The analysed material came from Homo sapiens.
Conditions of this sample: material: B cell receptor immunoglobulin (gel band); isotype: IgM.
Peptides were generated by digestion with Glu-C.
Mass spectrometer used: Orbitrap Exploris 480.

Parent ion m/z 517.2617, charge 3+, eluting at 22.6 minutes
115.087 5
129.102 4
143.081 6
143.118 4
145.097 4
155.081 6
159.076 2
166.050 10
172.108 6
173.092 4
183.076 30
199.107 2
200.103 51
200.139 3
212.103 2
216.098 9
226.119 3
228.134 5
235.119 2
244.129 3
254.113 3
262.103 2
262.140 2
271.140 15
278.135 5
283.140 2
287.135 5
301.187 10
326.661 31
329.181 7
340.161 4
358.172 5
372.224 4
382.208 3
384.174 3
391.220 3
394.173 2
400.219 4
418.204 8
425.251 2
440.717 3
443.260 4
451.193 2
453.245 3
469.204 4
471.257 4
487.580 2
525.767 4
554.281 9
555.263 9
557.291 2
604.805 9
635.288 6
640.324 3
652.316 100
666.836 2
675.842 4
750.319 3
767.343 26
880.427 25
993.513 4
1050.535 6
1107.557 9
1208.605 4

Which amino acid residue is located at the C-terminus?
E, glutamate.

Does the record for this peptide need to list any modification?
No, none to report.

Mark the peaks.
262.103 is y2+, 418.204 is y3+, 555.263 is y4+, 278.135 is y4++, 652.316 is y5+, 326.661 is y5++, 767.343 is y6+, 384.174 is y6++, 880.427 is y7+, 440.717 is y7++, 993.513 is y8+, 1050.535 is y9+, 525.767 is y9++, 1107.557 is y10+, 554.281 is y10++, 1208.605 is y11+, 604.805 is y11++, 640.324 is y12++, 675.842 is y13++, 200.103 is b2+, 271.140 is b3+, 635.288 is y5-NH3+, 750.319 is y6-NH3+, 666.836 is y13-H2O++, 183.076 is b2-NH3+, 254.113 is b3-NH3+, 172.108 is a2+, 115.087 is internal-AA-CO, 143.081 is internal-AA, 145.097 is internal-AT-CO, 155.081 is internal-AT-H2O, 159.076 is internal-TG, 173.092 is internal-AT, 216.098 is internal-TGG, 226.119 is internal-AAT-H2O, 228.134 is internal-GGI, 235.119 is internal-PH, 244.129 is internal-AAT, 287.135 is internal-ATGG, 329.181 is internal-TGGI, 391.220 is internal-PHR

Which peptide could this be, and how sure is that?
* AQAATGGIIDPHRNE (99%)